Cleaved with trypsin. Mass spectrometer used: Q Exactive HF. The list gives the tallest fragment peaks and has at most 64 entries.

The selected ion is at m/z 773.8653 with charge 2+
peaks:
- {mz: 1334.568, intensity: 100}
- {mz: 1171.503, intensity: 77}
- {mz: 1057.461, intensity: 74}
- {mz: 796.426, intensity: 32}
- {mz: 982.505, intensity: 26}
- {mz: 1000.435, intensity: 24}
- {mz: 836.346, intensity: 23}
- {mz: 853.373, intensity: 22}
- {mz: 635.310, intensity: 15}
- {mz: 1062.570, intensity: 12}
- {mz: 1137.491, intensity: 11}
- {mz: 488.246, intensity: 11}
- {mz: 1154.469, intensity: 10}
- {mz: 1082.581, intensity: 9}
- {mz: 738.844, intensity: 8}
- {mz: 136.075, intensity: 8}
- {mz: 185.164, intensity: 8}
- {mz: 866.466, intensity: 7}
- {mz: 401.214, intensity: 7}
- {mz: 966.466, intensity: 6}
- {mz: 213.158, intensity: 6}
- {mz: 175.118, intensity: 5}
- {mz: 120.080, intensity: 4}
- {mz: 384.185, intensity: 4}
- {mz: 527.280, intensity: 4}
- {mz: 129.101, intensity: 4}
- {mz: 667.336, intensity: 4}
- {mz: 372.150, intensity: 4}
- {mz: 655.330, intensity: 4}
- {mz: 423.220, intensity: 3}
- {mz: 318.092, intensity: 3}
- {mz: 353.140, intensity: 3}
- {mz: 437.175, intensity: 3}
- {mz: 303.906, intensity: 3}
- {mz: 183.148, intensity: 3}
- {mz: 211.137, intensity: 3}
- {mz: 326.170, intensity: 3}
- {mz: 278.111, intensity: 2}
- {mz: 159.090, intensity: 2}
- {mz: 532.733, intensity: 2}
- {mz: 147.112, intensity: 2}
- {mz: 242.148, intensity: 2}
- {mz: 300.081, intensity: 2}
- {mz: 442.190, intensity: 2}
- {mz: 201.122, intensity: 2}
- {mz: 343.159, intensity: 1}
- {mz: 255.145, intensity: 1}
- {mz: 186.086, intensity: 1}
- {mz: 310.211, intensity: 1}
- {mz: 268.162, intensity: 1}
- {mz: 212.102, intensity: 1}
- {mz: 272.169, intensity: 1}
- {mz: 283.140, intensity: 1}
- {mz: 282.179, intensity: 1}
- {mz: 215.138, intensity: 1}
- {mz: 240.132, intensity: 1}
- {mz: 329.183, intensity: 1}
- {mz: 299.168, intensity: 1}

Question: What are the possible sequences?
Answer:
1) LVYNGFW[Dioxidation]FSPER	highly likely, 90%

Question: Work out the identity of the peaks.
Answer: 175.118 is y1, 401.214 is y3, 488.246 is y4, 635.310 is y5, 853.373 is y6, 1000.435 is y7, 1057.461 is y8, 1171.503 is y9, 1334.568 is y10, 213.158 is b2, 384.185 is y3-NH3, 836.346 is y6-NH3, 1154.469 is y9-NH3, 185.164 is a2, 278.111 is YN internal, 120.080 is Imm-F, 136.075 is Imm-Y, 159.090 is Imm-W

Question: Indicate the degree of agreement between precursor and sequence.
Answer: The expected m/z is 773.8699, making the error -5.9 ppm.

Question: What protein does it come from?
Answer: argininosuccinate synthase (PPAR00522_LOCUS6991, A0A7S0YDN8, Polytomella parva), residues 354 to 365 (other genes whose proteins hold it: 1).

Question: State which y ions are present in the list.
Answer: y1, y3, y4, y5, y6, y7, y8, y9 and y10.

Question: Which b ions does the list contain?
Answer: b2.